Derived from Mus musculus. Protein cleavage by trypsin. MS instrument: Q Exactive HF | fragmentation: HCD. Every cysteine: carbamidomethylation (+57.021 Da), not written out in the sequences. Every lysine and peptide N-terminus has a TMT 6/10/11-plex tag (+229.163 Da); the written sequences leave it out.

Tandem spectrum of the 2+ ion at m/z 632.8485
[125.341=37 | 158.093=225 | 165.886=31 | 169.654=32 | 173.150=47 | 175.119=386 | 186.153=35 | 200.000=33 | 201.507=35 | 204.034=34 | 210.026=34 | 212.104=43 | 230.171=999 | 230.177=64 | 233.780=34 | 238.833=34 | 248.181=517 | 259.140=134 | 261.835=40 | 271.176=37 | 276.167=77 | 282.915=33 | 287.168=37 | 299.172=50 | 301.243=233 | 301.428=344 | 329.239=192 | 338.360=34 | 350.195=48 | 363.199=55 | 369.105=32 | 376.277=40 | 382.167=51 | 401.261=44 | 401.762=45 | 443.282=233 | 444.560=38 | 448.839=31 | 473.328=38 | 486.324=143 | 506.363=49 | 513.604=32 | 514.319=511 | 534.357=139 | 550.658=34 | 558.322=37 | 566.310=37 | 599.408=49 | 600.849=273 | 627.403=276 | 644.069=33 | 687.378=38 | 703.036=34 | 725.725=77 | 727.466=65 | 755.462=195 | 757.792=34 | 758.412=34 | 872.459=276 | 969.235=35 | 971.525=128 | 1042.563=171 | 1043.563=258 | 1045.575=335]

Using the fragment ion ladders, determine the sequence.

Neutral precursor mass: 1263.682 Da, from m/z 632.8485 at charge 2+.

Here is the y series, read from the C-terminus and starting from water plus a proton (19.018):
y1 175.119: +156.101 = R
y2 276.167: +101.048 = T
y3 363.199: +87.032 = S
Step from the last y ion to MH+: 901.49 = an unresolved gap

From a start of one proton (1.007), the b ions read from the N-terminal end:
b1 329.239: +328.232 = V with the terminal +229.16
b2 443.282: +114.043 = N
b3 514.319: +71.037 = A
b4 627.403: +113.084 = L/I
b5 755.462: +128.059 = Q

From b 755.462, y 363.199 and the neutral mass: 147.04 = M(+15.99)

Spectrum assigned to VNALQM(ox)STR (calc. 1263.681 Da). The mass differences alone cannot distinguish L from I.

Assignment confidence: secure, 99%
Fragment ions: 158.09 is y1-NH3, 175.12 is y1, 230.17 is tag ion, 259.14 is y2-NH3, 276.17 is y2, 299.17 is internal-NAL, 301.24 is a1, 329.24 is b1, 363.20 is y3, 443.28 is b2, 486.32 is a3, 514.32 is b3, 599.41 is a4, 600.85 is parent-CH4SO(2+), 627.40 is b4, 687.38 is y6-CH4SO, 727.47 is a5, 755.46 is b5, 758.41 is y7-CH4SO, 872.46 is y8-CH4SO, 971.53 is b7-H2O